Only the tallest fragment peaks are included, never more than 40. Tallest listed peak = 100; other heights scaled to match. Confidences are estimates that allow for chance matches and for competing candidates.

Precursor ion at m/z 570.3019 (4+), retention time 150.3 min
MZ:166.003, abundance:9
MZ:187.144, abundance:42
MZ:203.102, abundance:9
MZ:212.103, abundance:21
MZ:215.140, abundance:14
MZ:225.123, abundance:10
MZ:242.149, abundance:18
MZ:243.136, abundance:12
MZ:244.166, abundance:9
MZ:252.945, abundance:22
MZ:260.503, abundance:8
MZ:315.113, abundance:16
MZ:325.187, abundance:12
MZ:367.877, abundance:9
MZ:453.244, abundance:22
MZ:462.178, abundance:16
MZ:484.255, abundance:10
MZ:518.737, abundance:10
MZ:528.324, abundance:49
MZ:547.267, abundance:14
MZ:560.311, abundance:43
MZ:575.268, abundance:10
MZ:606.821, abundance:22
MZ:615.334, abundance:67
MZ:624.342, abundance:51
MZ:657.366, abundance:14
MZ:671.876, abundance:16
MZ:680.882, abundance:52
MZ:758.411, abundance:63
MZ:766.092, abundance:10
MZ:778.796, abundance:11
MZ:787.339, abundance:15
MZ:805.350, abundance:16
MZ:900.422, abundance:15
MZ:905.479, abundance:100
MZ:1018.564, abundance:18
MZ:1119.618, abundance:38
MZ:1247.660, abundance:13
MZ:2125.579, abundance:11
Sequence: GPC[Carbamidomethyl]FLTELIQTIFTEQRPK - 99%
Mods: carbamidomethylation on C3; Chemical formula: C103H164N26O30S; Monoisotopic mass: 2277.1827 Da; Precursor error: -1.9 ppm; Explained intensity: 80%; Bonds covered: 13 of 18; Protein: Vitellogenin (NEMVEDRAFT_v1g205229, A7S177); Position in protein: 421-439; Species: Nematostella vectensis; Neutral mass: 2277.178 Da; Termini: one end was not made by the enzyme; Order not fixed by the main ion series: G1-C3, T6-E7, Q16-R17, P18-K19
Peaks accounted for:
187.144,internal-LT-CO
215.140,internal-LT
242.149,internal-IQ
244.166,y2
315.113,b3
453.244,y7(2+)
462.178,b4
528.324,y4
547.267,a5
560.311,y9(2+)
575.268,b5
615.334,y10-H2O(2+)
624.342,y10(2+)
657.366,y5
671.876,y11-H2O(2+)
680.882,y11(2+)
758.411,y6
787.339,b7-H2O
805.350,b7
900.422,b8-H2O
905.479,y7
1018.564,y8
1119.618,y9
1247.660,y10

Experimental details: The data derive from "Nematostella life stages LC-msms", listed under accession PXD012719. Sample from Nematostella vectensis. Protease: trypsin. Instrument used: Q Exactive. Fragmentation used: HCD.